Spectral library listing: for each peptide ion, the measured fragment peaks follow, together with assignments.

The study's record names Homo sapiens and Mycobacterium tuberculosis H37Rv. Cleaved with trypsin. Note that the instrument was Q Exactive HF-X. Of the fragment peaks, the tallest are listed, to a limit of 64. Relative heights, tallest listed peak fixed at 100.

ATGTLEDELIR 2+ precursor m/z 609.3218
100.076: 21
102.055: 7 [immonium E]
103.328: 6
110.060: 7
110.071: 14
117.065: 6
120.081: 10
127.086: 13
129.102: 19
130.065: 8
130.086: 7
131.081: 8 [int TG-CO]
133.061: 8
136.075: 13
139.116: 6
145.097: 46 [a(2)]
147.112: 10
152.018: 6
155.081: 17 [b(2)-H2O]
159.076: 8 [int TG]
159.092: 15
173.092: 48 [b(2)]
173.128: 7
175.118: 32 [y(1)]
187.144: 12 [int TL-CO]
192.891: 6
197.128: 11 [int TL-H2O]
200.139: 7
201.123: 7
212.103: 17 [b(3)-H2O]
214.164: 6
215.140: 6 [int TL]
216.097: 13
217.982: 6
220.166: 7
226.155: 8
244.165: 9
246.357: 6
254.149: 7
286.140: 8
299.060: 9
303.444: 6
313.149: 10 [b(4)-H2O]
331.160: 11 [b(4)]
333.118: 8
401.287: 10 [y(3)]
444.245: 10 [b(5)]
514.276: 8 [y(9)-H2O²⁺]
530.329: 22 [y(4)]
559.773: 7
590.879: 6
645.355: 52 [y(5)]
662.310: 7
756.389: 11 [y(6)-H2O]
766.510: 7
774.399: 86 [y(6)]
829.548: 7
887.483: 69 [y(7)]
988.530: 22 [y(8)]
1027.538: 19 [y(9)-H2O]
1045.550: 100 [y(9)]
1113.903: 8
1243.741: 7
Probability correct: 0.99

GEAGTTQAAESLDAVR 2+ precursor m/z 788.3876
100.906: 7
101.688: 6
129.102: 14
129.354: 6
133.060: 18
136.075: 20
141.065: 15
159.076: 10 [a(2)]
169.075: 10
171.113: 10 [int AV]
175.118: 27 [y(1)]
177.090: 7
185.091: 9
186.087: 11
187.071: 29 [b(2)]
212.103: 8
230.113: 13 [a(3)]
240.099: 9 [b(3)-H2O]
244.092: 13
246.179: 9
258.108: 19 [b(3)]
301.111: 9
301.150: 12 [int TQA]
315.130: 8 [b(4)]
340.653: 8
345.224: 20 [y(3)]
359.189: 11
398.166: 16 [b(5)-H2O]
414.198: 8
441.207: 9
460.252: 12 [y(4)]
499.214: 9 [b(6)-H2O]
660.366: 29 [y(6)]
745.371: 12
764.360: 8
771.386: 15
790.408: 15
801.422: 10
860.444: 65 [y(8)]
931.481: 100 [y(9)]
1042.517: 12 [y(10)-NH3]
1059.538: 35 [y(10)]
1160.589: 45 [y(11)]
1261.635: 13 [y(12)]
Probability correct: 0.99

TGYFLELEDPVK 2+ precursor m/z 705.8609
100.731: 5
100.759: 7
110.072: 6
120.081: 34 [immonium F]
129.102: 13 [y(1)-H2O]
130.065: 21
135.106: 6
136.076: 100 [immonium Y]
139.230: 5
141.804: 5
143.082: 17
147.113: 13 [y(1)]
155.081: 8
159.076: 9 [b(2)]
169.792: 5
176.756: 5
197.129: 8 [int PV]
207.531: 7
209.283: 5
212.361: 6
214.119: 47
217.505: 6
233.165: 10
254.150: 11
258.109: 6
261.123: 6
283.143: 9
299.207: 7
316.277: 6
322.139: 30 [b(3)]
343.234: 40 [y(3)]
345.184: 5
375.160: 6
389.182: 16
413.108: 6
435.388: 5
451.660: 6
458.262: 13 [y(4)]
538.330: 6
542.813: 17
565.605: 6
616.382: 8
617.382: 11
650.209: 6
651.116: 7
700.387: 13 [y(6)]
811.423: 7 [y(7)-H2O]
829.429: 36 [y(7)]
942.513: 32 [y(8)]
1083.615: 19
1084.617: 73
1089.579: 25 [y(9)]
1114.932: 10
1253.653: 7
1268.101: 6
1278.839: 6
Probability correct: 0.99